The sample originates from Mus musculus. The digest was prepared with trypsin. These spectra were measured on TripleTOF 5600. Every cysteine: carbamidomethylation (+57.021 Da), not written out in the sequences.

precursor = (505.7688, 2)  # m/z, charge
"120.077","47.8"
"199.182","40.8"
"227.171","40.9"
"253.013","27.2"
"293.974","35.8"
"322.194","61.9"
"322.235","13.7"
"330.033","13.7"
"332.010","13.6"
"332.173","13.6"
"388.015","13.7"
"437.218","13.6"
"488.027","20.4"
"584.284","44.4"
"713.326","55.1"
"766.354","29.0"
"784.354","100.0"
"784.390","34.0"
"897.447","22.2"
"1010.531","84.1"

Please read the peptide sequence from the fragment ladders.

For precursor m/z 505.7688 and charge 2+: neutral mass 1009.523 Da.

y series read C-terminus first; origin at water plus a proton (19.018):
y(n) 437.218: +418.200 = a gap (residues unknown)
y(n) 584.284: +147.066 = F
y(n) 713.326: +129.042 = E
y(n) 784.354: +71.028 = A
y(n) 897.447: +113.093 = L/I
MH+ - last y ion: 113.08 = L/I

That gives LLAEF<gap 418.200>; these steps do not settle the rest. L = Leu or Ile.

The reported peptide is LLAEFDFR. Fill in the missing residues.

- DFR: calculated 418.196, observed 418.200
Whole peptide: calculated 1009.523 Da, measured 1009.523.

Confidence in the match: very strong, 99%
Explained peaks:
| m/z | ion |
|---|---|
| 437.218 | y3 |
| 584.284 | y4 |
| 713.326 | y5 |
| 784.354 | y6 |
| 897.447 | y7 |
| 766.354 | y6-H2O |
| 199.182 | a2 |
| 1010.531 | precursor |